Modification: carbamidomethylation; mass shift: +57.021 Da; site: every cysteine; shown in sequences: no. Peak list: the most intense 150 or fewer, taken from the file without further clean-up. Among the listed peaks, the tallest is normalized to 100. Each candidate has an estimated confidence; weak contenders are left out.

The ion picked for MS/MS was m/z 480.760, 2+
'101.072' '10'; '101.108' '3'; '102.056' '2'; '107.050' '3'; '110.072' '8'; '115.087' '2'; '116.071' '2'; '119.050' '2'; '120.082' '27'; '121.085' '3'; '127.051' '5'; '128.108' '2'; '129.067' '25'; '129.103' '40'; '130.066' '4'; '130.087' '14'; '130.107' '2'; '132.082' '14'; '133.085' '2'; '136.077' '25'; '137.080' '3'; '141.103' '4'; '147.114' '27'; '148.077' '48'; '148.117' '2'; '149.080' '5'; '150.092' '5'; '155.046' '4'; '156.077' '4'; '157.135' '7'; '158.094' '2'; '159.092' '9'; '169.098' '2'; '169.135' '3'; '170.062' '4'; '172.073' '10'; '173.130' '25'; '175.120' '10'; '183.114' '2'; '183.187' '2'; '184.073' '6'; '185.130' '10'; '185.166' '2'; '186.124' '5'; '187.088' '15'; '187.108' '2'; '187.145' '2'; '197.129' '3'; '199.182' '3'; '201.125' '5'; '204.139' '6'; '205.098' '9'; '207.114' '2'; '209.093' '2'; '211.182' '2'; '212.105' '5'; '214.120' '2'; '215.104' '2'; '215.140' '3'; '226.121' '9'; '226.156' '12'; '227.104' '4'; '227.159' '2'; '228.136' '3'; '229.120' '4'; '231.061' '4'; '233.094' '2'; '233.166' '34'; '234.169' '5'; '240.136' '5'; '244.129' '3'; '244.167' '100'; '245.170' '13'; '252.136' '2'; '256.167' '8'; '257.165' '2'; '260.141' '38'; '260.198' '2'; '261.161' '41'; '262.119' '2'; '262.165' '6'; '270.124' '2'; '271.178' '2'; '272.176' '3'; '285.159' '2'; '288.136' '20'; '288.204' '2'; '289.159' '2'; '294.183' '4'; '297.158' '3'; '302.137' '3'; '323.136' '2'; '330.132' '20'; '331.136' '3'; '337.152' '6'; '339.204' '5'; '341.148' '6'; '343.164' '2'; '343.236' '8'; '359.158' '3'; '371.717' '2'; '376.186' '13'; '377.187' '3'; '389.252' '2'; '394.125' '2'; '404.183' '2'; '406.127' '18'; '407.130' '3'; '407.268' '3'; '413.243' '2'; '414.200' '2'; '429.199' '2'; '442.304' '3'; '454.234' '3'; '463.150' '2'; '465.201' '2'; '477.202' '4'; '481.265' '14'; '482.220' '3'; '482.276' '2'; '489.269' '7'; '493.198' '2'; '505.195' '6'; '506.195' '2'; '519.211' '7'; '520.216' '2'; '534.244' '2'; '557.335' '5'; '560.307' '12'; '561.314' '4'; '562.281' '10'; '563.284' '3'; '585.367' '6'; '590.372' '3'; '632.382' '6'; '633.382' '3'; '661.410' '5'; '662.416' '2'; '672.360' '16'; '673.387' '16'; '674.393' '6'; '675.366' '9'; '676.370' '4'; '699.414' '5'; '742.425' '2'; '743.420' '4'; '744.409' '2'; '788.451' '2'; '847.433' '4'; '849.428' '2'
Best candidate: TWIAIDNK - high, 90%
Formula: C44H69N11O13
Calculated mass: 959.5076 Da
Cleavages seen: 6 of 7
Measured neutral mass: 959.505 Da
Order not shown by the fragments: T1-W2
Identified fragments: immonium K = 101.11, y1-H2O = 129.10, y1-NH3 = 130.09, y1-H2O M+1 = 130.11, y1 = 147.11, y1 M+1 = 148.12, immonium W = 159.09, y2-NH3 = 244.13, a2 = 260.14, y2 = 261.16, y2 M+1 = 262.17, b2-H2O = 270.12, b2 = 288.14, int(IDN) = 343.16, y3-NH3 = 359.16, y3 = 376.19, y3 M+1 = 377.19, int(IAID) = 413.24, int(AIDN) = 414.20, y4 = 489.27, y5 = 560.31, y5 M+1 = 561.31, y6 = 673.39, y6 M+1 = 674.39

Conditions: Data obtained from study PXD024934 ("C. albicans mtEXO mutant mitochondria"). Organism: Candida albicans. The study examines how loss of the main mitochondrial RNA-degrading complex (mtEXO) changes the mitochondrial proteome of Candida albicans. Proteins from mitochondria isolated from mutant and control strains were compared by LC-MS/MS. Recorded for this sample: material: isolated mitochondria; extract: FASP trypsin digest. Digest: trypsin. Mass spectrometer LTQ Orbitrap Elite, fragmentation HCD.